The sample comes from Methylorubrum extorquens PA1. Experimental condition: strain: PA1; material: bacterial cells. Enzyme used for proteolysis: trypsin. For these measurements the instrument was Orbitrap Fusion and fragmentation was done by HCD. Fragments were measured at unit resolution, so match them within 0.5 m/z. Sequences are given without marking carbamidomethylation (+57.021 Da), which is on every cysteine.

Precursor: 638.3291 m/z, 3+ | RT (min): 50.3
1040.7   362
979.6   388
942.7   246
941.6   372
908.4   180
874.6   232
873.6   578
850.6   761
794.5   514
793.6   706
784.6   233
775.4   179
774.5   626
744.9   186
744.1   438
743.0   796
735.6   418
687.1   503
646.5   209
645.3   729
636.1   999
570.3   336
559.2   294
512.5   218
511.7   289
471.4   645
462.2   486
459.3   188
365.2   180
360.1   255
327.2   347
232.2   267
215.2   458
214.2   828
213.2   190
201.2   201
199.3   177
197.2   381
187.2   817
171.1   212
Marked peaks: 232.2 [y2] | 459.3 [y4] | 645.3 [y6] | 774.5 [y7] | 873.6 [y8] | 171.1 [b3++] | 941.6 [b9] | 471.4 [b9++] | 1040.7 [b10] | 570.3 [b11++] | 214.2 [y2-H2O] | 646.5 [y6 isotope] | 775.4 [y7 isotope] | 874.6 [y8 isotope] | 942.7 [b9 isotope]
Candidate peptides:
- LRAPSEGETVVEDAVQGR: 99%
Modified residues: none; Chemical formula: C79H133N25O30; Calculated monoisotopic mass: 1911.9650 Da; Precursor mass error: +0.2 ppm; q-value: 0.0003; Protein: Glutamate--tRNA ligase 1 (gltX1, A9W910); Location: 145-162; Order not fixed by the main ion series: L1-A3, P4-T9, D13-A14, V15-Q16, G17-R18